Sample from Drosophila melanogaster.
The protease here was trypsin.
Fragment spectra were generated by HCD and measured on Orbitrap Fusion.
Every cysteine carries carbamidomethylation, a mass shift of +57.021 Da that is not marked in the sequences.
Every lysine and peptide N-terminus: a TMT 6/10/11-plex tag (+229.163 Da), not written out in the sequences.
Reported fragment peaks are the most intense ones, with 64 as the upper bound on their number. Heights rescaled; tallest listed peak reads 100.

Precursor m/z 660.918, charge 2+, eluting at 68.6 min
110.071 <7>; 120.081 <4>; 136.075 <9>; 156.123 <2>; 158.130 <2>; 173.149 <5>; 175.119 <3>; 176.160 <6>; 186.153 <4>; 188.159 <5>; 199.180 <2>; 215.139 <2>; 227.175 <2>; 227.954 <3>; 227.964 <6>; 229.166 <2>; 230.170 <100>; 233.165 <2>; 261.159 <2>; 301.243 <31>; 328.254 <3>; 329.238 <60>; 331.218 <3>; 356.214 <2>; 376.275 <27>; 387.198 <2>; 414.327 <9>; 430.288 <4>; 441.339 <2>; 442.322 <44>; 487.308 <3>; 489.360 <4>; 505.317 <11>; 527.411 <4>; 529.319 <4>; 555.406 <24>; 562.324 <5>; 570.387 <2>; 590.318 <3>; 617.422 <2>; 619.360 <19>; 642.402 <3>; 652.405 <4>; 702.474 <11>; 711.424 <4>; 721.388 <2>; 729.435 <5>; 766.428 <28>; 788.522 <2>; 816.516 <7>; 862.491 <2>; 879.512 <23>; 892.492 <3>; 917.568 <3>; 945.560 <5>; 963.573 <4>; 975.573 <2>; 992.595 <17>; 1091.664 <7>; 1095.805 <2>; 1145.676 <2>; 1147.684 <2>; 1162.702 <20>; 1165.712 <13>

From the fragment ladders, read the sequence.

The precursor sits at m/z 660.918 with charge 2+, so the neutral mass is 1319.821 Da.

Starting from water plus a proton (19.018), the y series reads from the C-terminus:
y1 376.275: +357.257 = K(+229.16)
y2 505.317: +129.042 = E
y3 619.360: +114.043 = N
y4 766.428: +147.068 = F
y5 879.512: +113.084 = L/I
y6 992.595: +113.083 = L/I
From the last y ion to the whole peptide (MH+): 328.23 = V with the terminal +229.16

Starting from a proton (1.007), the b series reads from the N-terminus:
b1 329.238: +328.231 = V with the terminal +229.16
b2 442.322: +113.084 = L/I
b3 555.406: +113.084 = L/I
b4 702.474: +147.068 = F
b5 816.516: +114.042 = N
b6 945.560: +129.044 = E
Step from the final b ion to the whole peptide (MH+ - H2O): 357.26 = K(+229.16)

Peptide: VIIFNEK | calculated mass: 1319.822 Da. Note that the steps do not separate L from I.

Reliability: almost certain
Labelled peaks:
  376.275 y1
  505.317 y2
  619.360 y3
  766.428 y4
  879.512 y5
  992.595 y6
  329.238 b1
  442.322 b2
  555.406 b3
  702.474 b4
  816.516 b5
  945.560 b6
  487.308 y2-H2O
  862.491 y5-NH3
  975.573 y6-NH3
  301.243 a1
  414.327 a2
  527.411 a3
  788.522 a5
  917.568 a6
  652.405 prec-NH3++
  199.180 internal II-CO
  227.175 internal II
  233.165 internal IF-CO
  261.159 internal IF
  120.081 Imm-F
  230.170 intact tag